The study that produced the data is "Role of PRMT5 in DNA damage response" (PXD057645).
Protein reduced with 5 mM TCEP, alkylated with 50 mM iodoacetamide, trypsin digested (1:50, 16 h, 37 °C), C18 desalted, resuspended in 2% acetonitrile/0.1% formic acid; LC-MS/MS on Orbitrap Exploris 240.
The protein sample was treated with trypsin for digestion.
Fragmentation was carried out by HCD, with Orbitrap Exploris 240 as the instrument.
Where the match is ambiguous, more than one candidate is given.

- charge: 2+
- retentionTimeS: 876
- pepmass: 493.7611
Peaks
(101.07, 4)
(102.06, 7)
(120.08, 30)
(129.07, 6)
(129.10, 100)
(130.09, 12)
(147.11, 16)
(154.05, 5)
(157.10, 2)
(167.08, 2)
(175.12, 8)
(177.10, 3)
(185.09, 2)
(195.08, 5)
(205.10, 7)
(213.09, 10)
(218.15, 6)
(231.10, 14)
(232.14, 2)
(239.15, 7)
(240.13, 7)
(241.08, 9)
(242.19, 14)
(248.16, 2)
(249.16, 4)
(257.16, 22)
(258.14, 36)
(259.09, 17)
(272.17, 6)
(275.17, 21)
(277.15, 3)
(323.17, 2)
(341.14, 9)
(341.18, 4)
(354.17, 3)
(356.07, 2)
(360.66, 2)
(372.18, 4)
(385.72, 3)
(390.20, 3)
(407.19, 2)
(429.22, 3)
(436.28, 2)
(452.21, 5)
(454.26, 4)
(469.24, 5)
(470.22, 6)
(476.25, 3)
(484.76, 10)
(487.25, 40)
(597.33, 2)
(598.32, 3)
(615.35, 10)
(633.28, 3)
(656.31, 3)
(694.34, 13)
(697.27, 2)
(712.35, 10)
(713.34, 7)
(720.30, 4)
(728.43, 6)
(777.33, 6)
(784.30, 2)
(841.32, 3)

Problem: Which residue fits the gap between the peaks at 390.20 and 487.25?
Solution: They sit 97.05 apart, and that matches proline (P) (residue mass 97.05).

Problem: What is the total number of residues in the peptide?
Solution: 8 amino acid residues.

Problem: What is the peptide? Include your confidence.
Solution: EELKPDQK
Probability correct: 0.99
Other possibilities: none found

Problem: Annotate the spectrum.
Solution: 101.07 -> immonium Q, 102.06 -> a1, 129.10 -> y1-H2O, 130.09 -> y1-NH3, 147.11 -> y1, 185.09 -> internal PD-CO, 213.09 -> internal PD, 231.10 -> a2, 241.08 -> b2-H2O, 242.19 -> internal LK, 257.16 -> y2-H2O, 258.14 -> y2-NH3, 259.09 -> b2, 275.17 -> y2, 341.14 -> internal PDQ, 341.18 -> internal KPD, 354.17 -> b3-H2O, 372.18 -> b3, 390.20 -> y3, 454.26 -> internal LKPD, 469.24 -> y4-H2O, 470.22 -> y4-NH3, 484.76 -> p-H2O++, 487.25 -> y4, 598.32 -> y5-NH3, 615.35 -> y5, 694.34 -> b6-H2O, 712.35 -> b6, 728.43 -> y6

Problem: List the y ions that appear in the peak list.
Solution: y1, y2, y3, y4, y5 and y6.

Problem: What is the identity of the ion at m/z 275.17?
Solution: m/z 275.17 is y2: the last 2 residues (QK), charge 1+.